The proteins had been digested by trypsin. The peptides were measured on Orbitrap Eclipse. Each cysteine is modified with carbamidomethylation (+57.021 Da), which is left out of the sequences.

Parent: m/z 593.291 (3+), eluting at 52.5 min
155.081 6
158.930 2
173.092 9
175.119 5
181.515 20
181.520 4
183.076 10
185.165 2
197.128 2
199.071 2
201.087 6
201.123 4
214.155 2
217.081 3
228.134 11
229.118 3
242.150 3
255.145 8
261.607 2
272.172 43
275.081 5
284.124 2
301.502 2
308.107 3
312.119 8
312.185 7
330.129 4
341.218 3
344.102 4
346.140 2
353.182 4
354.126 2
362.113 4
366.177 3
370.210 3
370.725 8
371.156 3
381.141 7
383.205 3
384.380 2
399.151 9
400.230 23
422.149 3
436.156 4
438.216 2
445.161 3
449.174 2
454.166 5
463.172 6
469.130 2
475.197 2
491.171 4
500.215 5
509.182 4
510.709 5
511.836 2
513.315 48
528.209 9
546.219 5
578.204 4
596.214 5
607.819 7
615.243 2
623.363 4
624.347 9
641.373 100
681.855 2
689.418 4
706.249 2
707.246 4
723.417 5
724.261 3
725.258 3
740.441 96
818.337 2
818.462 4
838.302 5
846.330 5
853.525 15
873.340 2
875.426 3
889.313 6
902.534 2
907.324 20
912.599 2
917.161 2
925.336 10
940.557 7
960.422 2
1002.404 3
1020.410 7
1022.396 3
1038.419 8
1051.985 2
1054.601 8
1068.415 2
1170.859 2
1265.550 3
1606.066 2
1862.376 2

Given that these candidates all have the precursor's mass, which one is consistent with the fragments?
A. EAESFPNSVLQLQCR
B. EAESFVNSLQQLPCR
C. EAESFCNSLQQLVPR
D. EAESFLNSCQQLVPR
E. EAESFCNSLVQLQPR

The answer is E, EAESFCNSLVQLQPR. Matched fragment ions of the b and y series: 4 for A, 4 for B, 14 for C, 8 for D and 18 for E.

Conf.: 0.99
Fragment ions: y5 = 641.373 | y6 = 740.441 | y4 = 513.315 | y2 = 272.172 | y3 = 400.230 | b8-H2O = 907.324 | y7 = 853.525 | internal VQ = 228.134 | b8 = 925.336 | b2-H2O = 183.076 | y5-NH3 = 624.347 | b4-H2O = 399.151 | a2 = 173.092 | y2-NH3 = 255.145 | b9 = 1038.419 | y6 2+ = 370.725 | y9 = 1054.601 | b3-H2O = 312.119 | y10 2+ = 607.819 | y8 = 940.557 | b9-H2O = 1020.410 | b2 = 201.087 | y6-NH3 = 723.417 | b7 = 838.302 | y1 = 175.119 | internal CN = 275.081 | b5-H2O = 546.219 | internal SFCN = 509.182 | internal CNS = 362.113 | internal SL = 201.123 | internal CNS-H2O = 344.102 | b3 = 330.129 | y3-NH3 = 383.205 | internal QLQ = 370.210 | internal FC = 308.107 | b11 = 1265.550 | internal FCN = 422.149 | internal QL = 242.150 | internal LVQ = 341.218 | internal ES = 217.081 | b6 = 724.261 | internal ES-H2O = 199.071 | internal QL-CO = 214.155 | b6-H2O = 706.249 | internal CNSL = 475.197